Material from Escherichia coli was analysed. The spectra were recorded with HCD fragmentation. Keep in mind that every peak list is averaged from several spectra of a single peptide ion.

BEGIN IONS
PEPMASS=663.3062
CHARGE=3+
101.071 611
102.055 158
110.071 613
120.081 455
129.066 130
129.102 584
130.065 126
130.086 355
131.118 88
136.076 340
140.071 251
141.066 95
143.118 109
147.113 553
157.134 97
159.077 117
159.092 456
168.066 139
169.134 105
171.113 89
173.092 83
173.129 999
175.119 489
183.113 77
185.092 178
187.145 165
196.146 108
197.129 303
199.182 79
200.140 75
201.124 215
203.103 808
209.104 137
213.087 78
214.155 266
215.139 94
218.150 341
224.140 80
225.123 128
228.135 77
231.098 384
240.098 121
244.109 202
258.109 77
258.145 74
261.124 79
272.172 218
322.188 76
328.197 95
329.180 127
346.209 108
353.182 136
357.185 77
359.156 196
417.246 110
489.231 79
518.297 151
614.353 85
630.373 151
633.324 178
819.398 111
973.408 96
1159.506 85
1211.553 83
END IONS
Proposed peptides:
  TEQLQLDTAM(+15.99)WDTAQAK + a sodium ion in place of a proton (+21.982 Da) (site open) | 98%
Protein match: D-galactose/methyl-galactoside binding periplasmic protein MglB (mglB, P0AEE5); Species: Escherichia coli
Annotation: 147.113 [y1], 218.150 [y2], 346.209 [y3], 417.246 [y4], 518.297 [y5], 633.324 [y6], 819.398 [y7], 231.098 [b2], 359.156 [b3], 129.102 [y1-H2O], 130.086 [y1-NH3], 200.140 [y2-H2O], 201.124 [y2-NH3], 328.197 [y3-H2O], 329.180 [y3-NH3], 213.087 [b2-H2O], 203.103 [a2], 101.071 [Q immonium], 102.055 [E immonium], 159.092 [W immonium]